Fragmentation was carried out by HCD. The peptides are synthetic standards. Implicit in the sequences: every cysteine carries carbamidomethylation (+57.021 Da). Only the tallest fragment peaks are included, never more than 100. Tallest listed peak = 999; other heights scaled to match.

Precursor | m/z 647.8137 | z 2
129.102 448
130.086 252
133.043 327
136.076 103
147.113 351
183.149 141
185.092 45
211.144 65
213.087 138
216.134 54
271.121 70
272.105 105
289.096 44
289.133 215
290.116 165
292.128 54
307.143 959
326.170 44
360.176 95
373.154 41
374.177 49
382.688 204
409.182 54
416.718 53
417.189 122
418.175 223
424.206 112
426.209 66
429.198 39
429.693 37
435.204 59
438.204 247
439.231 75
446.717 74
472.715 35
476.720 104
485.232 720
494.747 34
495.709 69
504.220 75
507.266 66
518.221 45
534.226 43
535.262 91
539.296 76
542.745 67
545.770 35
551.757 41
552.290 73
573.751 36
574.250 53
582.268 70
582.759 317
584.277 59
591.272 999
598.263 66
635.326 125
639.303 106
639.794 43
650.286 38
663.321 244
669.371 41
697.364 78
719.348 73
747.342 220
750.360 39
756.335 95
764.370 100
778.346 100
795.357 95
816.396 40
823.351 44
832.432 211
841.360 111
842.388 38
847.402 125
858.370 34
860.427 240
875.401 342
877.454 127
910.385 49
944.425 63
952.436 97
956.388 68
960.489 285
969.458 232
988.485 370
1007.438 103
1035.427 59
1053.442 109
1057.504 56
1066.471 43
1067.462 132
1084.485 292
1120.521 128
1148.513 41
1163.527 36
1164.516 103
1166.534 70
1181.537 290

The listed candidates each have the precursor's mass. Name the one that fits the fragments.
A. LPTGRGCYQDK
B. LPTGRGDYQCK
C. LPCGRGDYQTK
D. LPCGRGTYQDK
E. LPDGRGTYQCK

Selected: E, LPDGRGTYQCK.

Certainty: 0.99
Identified fragments:
y1+: 147.113
y2+: 307.143
y3+: 435.204
y4+: 598.263
y6+: 756.335
y8+: 969.458
y8++: 485.232
y9+: 1084.485
y9++: 542.745
y10+: 1181.537
y10++: 591.272
b2+: 211.144
b3+: 326.170
b5+: 539.296
b7+: 697.364
b8+: 860.427
b9+: 988.485
b9++: 494.747
b10+: 1148.513
y1-H2O+: 129.102
y1-NH3+: 130.086
y2-H2O+: 289.133
y2-NH3+: 290.116
y3-H2O+: 417.189
y3-NH3+: 418.175
y8-NH3+: 952.436
y8-NH3++: 476.720
y9-H2O+: 1066.471
y9-NH3+: 1067.462
y10-H2O+: 1163.527
y10-NH3+: 1164.516
y10-H2O++: 582.268
y10-NH3++: 582.759
a2+: 183.149
a7+: 669.371
a8+: 832.432
a9+: 960.489
a10+: 1120.521
prec-NH3++: 639.303
internal PD-CO: 185.092
internal PD: 213.087
internal QC: 289.096
internal YQ: 292.128
internal PDGR: 426.209
internal PDGRGT: 584.277
imm(C(cam)): 133.043
imm(Y): 136.076